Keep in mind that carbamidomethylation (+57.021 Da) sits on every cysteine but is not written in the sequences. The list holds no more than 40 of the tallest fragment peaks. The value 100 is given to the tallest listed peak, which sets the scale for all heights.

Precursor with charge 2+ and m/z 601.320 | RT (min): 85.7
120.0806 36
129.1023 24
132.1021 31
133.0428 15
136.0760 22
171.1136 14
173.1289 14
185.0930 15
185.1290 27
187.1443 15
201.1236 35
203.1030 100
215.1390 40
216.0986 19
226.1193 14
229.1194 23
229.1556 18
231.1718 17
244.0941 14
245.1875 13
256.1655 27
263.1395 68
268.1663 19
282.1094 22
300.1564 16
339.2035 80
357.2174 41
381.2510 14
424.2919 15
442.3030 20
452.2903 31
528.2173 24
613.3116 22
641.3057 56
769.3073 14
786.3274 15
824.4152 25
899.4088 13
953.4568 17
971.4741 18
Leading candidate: LPQTATETEVL (confidence 60%)
Assigned peaks:
132.1021  y(1)
231.1718  y(2)
339.2035  b(3)
824.4152  b(8)-H2O
953.4568  b(9)-H2O
971.4741  b(9)

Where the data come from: Sample origin: Danio rerio. Tissue lysis in NP-40 buffer, reduction/alkylation, protein aggregation capture on magnetic beads, trypsin/LysC digestion, C18 desalting; nanoLC 50 cm C18, 195 min gradient, Orbitrap Exploris 480 DDA Top15 HCD. Recorded for this sample: material: gut; genotype: wild type. Digested with trypsin. Peptides were fragmented with HCD and the spectra were recorded on Orbitrap Exploris 480.